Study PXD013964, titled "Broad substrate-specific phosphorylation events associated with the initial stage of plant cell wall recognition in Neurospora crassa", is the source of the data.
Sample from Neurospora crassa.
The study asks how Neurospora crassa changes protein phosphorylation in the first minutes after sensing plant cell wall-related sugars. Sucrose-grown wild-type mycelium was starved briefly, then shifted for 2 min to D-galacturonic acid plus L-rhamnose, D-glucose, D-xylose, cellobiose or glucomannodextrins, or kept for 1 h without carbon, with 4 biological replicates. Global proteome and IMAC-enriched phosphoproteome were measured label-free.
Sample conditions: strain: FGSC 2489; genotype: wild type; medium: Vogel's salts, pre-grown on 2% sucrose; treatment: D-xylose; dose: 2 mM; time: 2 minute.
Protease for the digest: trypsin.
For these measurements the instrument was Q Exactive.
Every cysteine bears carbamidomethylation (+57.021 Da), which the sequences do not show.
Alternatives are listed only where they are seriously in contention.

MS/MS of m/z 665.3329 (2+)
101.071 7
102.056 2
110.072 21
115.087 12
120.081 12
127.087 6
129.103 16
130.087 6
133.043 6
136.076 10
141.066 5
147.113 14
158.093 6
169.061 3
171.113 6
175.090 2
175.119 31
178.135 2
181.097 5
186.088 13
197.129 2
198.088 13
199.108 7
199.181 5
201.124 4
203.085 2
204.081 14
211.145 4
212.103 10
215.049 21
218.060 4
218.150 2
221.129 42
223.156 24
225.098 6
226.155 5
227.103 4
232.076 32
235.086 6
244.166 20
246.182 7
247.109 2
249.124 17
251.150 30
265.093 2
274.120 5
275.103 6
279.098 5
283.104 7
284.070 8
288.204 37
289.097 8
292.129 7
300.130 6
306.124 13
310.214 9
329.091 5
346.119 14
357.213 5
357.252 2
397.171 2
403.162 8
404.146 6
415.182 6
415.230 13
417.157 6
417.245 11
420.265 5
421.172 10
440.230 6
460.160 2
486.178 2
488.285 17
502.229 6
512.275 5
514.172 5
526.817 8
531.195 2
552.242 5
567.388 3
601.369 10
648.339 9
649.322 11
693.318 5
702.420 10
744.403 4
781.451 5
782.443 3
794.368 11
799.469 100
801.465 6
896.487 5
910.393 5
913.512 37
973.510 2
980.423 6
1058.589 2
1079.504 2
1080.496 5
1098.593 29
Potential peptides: {"ACGQNPTLAEIR": 0.99}
Mods: only the fixed ones
Elemental formula: C54H92N18O19S
Calculated monoisotopic mass: 1328.6507 Da
Mass error: +0.4 ppm
Cleavages seen: 10 of 11
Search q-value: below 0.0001
From protein: Calmodulin (NCU06617, Q7S9P8)
Position in protein: 32-43
Stretches of unproven order: A1-C2
Peak assignments:
175.119,y1
288.204,y2
417.245,y3
488.285,y4
601.369,y5
702.420,y6
799.469,y7
913.512,y8
1098.593,y10
232.076,b2
289.097,b3
417.157,b4
531.195,b5
158.093,y1-NH3
781.451,y7-H2O
782.443,y7-NH3
896.487,y8-NH3
514.172,b5-NH3
204.081,a2
300.130,int GQN
346.119,int CGQ
460.160,int CGQN
512.275,int PTLAE
101.071,imm Q
102.056,imm E
133.043,imm C(cam)